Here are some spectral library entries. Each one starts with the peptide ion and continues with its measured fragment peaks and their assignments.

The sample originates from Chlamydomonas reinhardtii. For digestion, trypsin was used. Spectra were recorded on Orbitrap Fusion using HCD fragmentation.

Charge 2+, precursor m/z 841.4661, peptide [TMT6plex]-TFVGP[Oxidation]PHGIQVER
1105.5765 [100] y10, 478.2869 [61] b2, 1048.5564 [57] y9, 577.3555 [56] b3, 634.3771 [44] b4, 1527.8109 [43], 230.1705 [40] tag ion, 1526.8094 [38]
331.2177 [37] b1, 1204.6429 [37] y11, 832.9589 [36] prec-NH3++, 1351.7163 [35] y12, 1524.7991 [35], 175.1192 [30] y1, 832.4595 [29] prec-H2O++, 519.7842 [22] b8++
640.3554 [21] b10++, 549.3616 [17] a3, 701.3951 [16] y6, 1452.7589 [15], 935.5078 [15] y8, 819.4559 [14], 303.2219 [14] a1, 981.5361 [13] b7
450.2900 [13] a2, 811.4514 [11], 809.4708 [11], 1507.8042 [11] b12, 1151.6420 [10] b9, 1088.5486 [10] y10-NH3, 562.3279 [9], 754.4106 [9] b12++
576.3193 [9] b9++, 1038.5500 [8] b8, 173.1491 [8], 491.2723 [8] b7++, 838.4522 [8] y7, 531.2916 [7] y4, 173.4669 [7], 747.4250 [7] b5
460.2754 [6] b2-H2O, 524.7828 [6] y9++, 176.1590 [6], 1509.8048 [6], 763.4187 [6], 931.4600 [6], 287.1910 [5], 1031.5321 [5] y9-NH3
953.5379 [5] a7, 689.8910 [5] b11++, 874.4443 [5], 553.2968 [5] y10++, 584.8416 [5], 477.2776 [5], 1510.7687 [5], 949.4894 [4]
304.1613 [4] y2, 644.3762 [4] y5, 1480.7900 [4], 1279.7086 [4] b10, 1454.7964 [4], 1177.6005 [4], 562.8372 [3], 1378.7787 [3] b11
676.3639 [3] y12++, 576.8314 [3], 122.8387 [3], 809.9478 [3], 602.8201 [3] y11++, 299.1724 [3] GIQ internal, 1087.5679 [3] y10-H2O, 419.7280 [3] y7++
824.4544 [3], 579.3577 [3], 821.4376 [3] y7-NH3, 932.4808 [3], 158.1355 [3], 1124.6680 [3], 1479.8119 [3] a12, 434.2595 [3]
1420.8418 [3], 391.2123 [3], 762.9133 [3], 313.2062 [3], 1187.6157 [3] y11-NH3, 1511.8184 [2], 1506.7565 [2], 1662.6382 [2]
1491.7487 [2], 376.2751 [2], 703.3790 [2], 646.3386 [2], 626.3513 [2], 1045.5466 [2], 802.4367 [2], 1334.7198 [2]
287.1343 [2] y2-NH3, 1030.5359 [2] y9-H2O, 110.0709 [2] imm. H, 156.5346 [2]
Assignment confidence: high

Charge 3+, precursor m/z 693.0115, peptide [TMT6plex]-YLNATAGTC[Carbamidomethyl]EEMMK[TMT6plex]
376.2767 [100] y1, 507.3188 [64] y2, 940.4975 [58], 638.3574 [48] y3, 230.1708 [47] tag ion, 1039.5670 [46], 767.4026 [41] y4, 792.4462 [40] b5
508.7838 [40], 863.4818 [35] b6, 896.4423 [33] y5, 691.3978 [32] b4, 869.4617 [32], 1016.5725 [29], 753.4388 [29], 852.5084 [29]
920.5005 [27] b7, 613.8527 [26], 149.8439 [25], 539.3367 [22], 471.3145 [22], 684.3721 [22], 1062.6436 [22], 654.3694 [21]
931.5130 [21], 1021.5524 [20] b8, 879.5056 [20], 620.3566 [20] b3, 663.3899 [19], 1152.6418 [18], 173.4717 [18], 120.0805 [18]
1056.4890 [18], 671.4293 [17], 601.3514 [17], 808.4625 [16], 932.5037 [16], 683.8902 [16], 248.1817 [16], 993.5862 [16]
494.7887 [15], 216.0988 [15], 490.3210 [15], 387.7224 [14], 921.5250 [14], 774.4464 [14], 423.2424 [13], 175.1188 [13]
136.0754 [13] imm. Y, 506.3172 [13] b2, 149.8584 [13], 683.3806 [12], 1229.6489 [12], 133.0427 [12] imm. C(cam), 419.1268 [12] C[Carbamidomethyl]EE internal, 961.0421 [12]
845.4709 [12] b6-H2O, 447.3152 [12], 770.4370 [11], 1227.6333 [11], 1933.0363 [11], 211.1445 [11], 599.8588 [11], 183.1497 [11]
988.5672 [10], 610.8633 [10], 965.5903 [10], 557.3105 [10], 531.8268 [10], 393.2367 [10] b1, 228.1337 [9], 994.5748 [9]
633.3801 [9], 290.0812 [9], 262.0875 [9], 671.7520 [8], 329.1811 [8], 883.4025 [8], 658.3948 [8], 716.4473 [8]
536.7859 [8], 433.2984 [8], 733.4031 [8], 878.4839 [8], 1003.5494 [8] b8-H2O, 1228.6750 [8], 613.3660 [8], 992.5884 [8]
805.4384 [8], 817.4412 [8], 615.3847 [8], 835.4755 [8], 1226.6583 [8], 749.4133 [7], 862.4709 [7], 860.4401 [7]
794.4388 [7], 1052.5110 [7], 962.5234 [7], 396.7310 [7]
Assignment confidence: very high